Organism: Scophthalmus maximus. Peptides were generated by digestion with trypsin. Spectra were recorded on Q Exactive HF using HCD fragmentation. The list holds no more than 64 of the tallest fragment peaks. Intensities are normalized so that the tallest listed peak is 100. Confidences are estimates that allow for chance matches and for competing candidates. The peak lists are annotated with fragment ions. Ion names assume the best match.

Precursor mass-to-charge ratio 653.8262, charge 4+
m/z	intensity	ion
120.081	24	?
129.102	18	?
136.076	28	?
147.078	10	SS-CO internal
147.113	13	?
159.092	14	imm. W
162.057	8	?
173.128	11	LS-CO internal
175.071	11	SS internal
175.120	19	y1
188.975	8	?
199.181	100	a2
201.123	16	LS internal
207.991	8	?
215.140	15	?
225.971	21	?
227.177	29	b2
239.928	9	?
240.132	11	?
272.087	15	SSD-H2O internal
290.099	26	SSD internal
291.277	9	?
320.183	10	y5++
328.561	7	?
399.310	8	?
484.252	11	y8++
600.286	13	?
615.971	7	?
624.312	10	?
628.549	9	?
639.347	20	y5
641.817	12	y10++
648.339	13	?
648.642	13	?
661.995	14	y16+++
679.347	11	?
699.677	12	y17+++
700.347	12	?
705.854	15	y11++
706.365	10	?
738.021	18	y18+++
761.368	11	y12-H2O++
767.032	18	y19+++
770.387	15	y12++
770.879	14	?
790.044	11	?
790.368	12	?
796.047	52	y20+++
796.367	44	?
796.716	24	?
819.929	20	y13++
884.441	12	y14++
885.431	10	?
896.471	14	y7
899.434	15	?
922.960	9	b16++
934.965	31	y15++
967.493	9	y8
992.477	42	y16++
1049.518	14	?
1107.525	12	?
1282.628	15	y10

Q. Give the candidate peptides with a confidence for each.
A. LLSSDLDTEVEKWEAQEHDIVR - 0.99

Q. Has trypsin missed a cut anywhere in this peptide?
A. Missed after K12; count 1.

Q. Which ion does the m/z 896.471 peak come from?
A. m/z 896.471 is assigned as y7, that is, the last 7 residues (QEHDIVR), charge 1+.